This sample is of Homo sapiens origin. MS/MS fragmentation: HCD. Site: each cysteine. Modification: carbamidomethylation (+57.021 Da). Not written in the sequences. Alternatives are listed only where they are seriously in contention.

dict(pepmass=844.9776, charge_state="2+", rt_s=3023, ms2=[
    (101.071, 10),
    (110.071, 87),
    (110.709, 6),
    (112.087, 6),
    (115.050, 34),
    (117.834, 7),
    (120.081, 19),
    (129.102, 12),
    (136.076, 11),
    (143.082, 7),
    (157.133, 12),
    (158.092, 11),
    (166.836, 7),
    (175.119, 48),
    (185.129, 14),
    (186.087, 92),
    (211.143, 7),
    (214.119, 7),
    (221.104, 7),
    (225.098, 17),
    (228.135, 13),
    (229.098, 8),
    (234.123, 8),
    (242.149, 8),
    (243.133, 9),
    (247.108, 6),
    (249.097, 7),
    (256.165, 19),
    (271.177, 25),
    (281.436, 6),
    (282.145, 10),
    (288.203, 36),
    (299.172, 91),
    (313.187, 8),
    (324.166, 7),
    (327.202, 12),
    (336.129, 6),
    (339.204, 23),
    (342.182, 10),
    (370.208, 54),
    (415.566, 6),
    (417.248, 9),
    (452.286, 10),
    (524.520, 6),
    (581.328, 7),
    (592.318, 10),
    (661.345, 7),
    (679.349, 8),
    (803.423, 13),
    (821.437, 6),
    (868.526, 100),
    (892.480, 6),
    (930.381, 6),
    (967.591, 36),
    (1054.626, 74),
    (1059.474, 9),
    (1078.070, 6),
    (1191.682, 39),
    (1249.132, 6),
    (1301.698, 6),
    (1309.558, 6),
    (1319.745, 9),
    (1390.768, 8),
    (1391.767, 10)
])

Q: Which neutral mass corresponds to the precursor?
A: It is 1687.941 Da, since (m/z − 1.00728) × 2 gives that value.

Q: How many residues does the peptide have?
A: The peptide is 15 residues long.

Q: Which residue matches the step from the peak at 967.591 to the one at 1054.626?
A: With a residue mass of 87.032, serine (S) matches the gap of 87.035.

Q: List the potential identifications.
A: {"[Carbamyl]-AALAQHSVPLQLELR": "99%"}

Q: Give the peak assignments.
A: 175.12 -> y1 | 288.20 -> y2 | 417.25 -> y3 | 868.53 -> y7 | 967.59 -> y8 | 1054.63 -> y9 | 1191.68 -> y10 | 1319.75 -> y11 | 115.05 -> b1 | 186.09 -> b2 | 299.17 -> b3 | 370.21 -> b4 | 803.42 -> b8-H2O | 158.09 -> a2 | 271.18 -> a3 | 157.13 -> int AL-CO | 185.13 -> int AL | 211.14 -> int PL | 225.10 -> int HS | 242.15 -> int LQ | 243.13 -> int LE | 256.17 -> int ALA | 313.19 -> int LAQ | 324.17 -> int HSV | 339.20 -> int PLQ | 452.29 -> int PLQL | 581.33 -> int PLQLE | 101.07 -> imm Q | 110.07 -> imm H | 112.09 -> imm R-NH3